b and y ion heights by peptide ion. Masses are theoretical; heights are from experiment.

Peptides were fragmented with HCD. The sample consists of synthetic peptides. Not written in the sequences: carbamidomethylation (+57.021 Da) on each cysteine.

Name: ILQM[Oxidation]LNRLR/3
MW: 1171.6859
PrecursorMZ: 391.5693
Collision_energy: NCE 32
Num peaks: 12
175.119 67 y1
227.175 13 b2
279.677 6 y4++
288.203 13 y2
336.219 17 y5++
409.737 18 y6++
444.304 2 y3
473.766 91 y7++
530.308 100 y8++
558.347 4 y4
671.431 6 y5
818.466 2 y6

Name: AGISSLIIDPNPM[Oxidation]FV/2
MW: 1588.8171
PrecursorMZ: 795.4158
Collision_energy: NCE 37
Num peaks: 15
118.086 5 y1
242.150 23 b3
265.155 26 y2
329.182 13 b4
412.190 12 y3
416.214 16 b5
509.243 100 y4
529.298 34 b6
623.286 3 y5
642.382 19 b7
720.339 9 y6
755.466 6 b8
835.365 4 y7
870.493 5 b9
1081.589 12 b11

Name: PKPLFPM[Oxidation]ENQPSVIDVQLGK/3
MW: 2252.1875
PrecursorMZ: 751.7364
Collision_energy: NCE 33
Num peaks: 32
147.113 13 y1
159.113 4 y3++
204.134 30 y2
226.155 72 b2
317.218 33 y3
323.208 2 b3
340.710 2 b6++
414.228 4 b7++
436.292 7 b4
445.277 30 y4
478.749 4 b8++
528.308 32 y10++
535.771 17 b9++
583.360 52 b5
599.800 16 b10++
659.372 45 y6
680.413 3 b6
691.842 3 b12++
772.456 54 y7
835.925 11 y15++
855.432 7 b15++
871.525 22 y8
904.966 2 b16++
909.459 9 y16++
956.491 7 b8
958.557 26 y9
1014.527 3 y18++
1055.609 100 y10
1070.534 10 b9
1198.593 10 b10
1297.711 3 y12
1426.754 3 y13

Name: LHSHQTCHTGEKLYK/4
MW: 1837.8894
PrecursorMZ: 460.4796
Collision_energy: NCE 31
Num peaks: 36
147.113 41 y1
238.124 22 b4++
251.150 79 b2
302.154 19 b5++
310.176 36 y2
334.484 8 b8+++
338.182 12 b3
352.677 8 b6++
368.166 8 b9+++
369.213 6 y6++
379.190 2 y9+++
387.174 3 b10+++
412.873 3 y10+++
419.737 32 y7++
423.260 18 y3
430.188 3 b11+++
472.886 8 b12+++
475.241 20 b4
488.267 14 y8++
510.581 4 b13+++
530.256 78 y13+++
551.355 9 y4
564.935 14 b14+++
568.282 20 y9++
575.942 100 y14+++
618.806 33 y10++
644.778 8 b11++
680.398 5 y5
682.835 19 y11++
708.826 19 b12++
737.419 35 y6
765.368 3 b13++
794.880 10 y13++
838.467 19 y7
864.378 6 b7
975.526 7 y8

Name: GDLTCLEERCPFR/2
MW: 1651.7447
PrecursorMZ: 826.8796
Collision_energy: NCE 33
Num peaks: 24
173.056 1 b2
175.119 21 y1
286.140 9 b3
322.187 1 y2
387.187 8 b4
419.240 12 y3
432.711 13 y6++
497.232 1 y7++
547.218 3 b5
553.774 3 y8++
579.271 12 y4
633.790 3 y9++
660.302 1 b6
684.313 3 y10++
735.372 5 y5
740.855 100 y11++
789.345 2 b7
864.414 4 y6
918.387 1 b8
993.457 1 y7
1074.488 3 b9
1106.541 1 y8
1234.519 3 b10
1478.640 4 b12

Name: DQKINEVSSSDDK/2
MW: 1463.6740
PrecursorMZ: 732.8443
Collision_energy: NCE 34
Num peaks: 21
147.113 23 y1
244.093 71 b2
262.140 56 y2
372.188 22 b3
377.167 13 y3
464.199 20 y4
485.272 51 b4
551.231 29 y5
599.315 6 b5
611.302 60 y11++
638.263 71 y6
675.331 19 y12++
728.357 6 b6
737.331 36 y7
827.426 7 b7
866.374 25 y8
914.458 4 b8
980.417 100 y9
1093.501 64 y10
1221.596 19 y11
1318.576 3 b12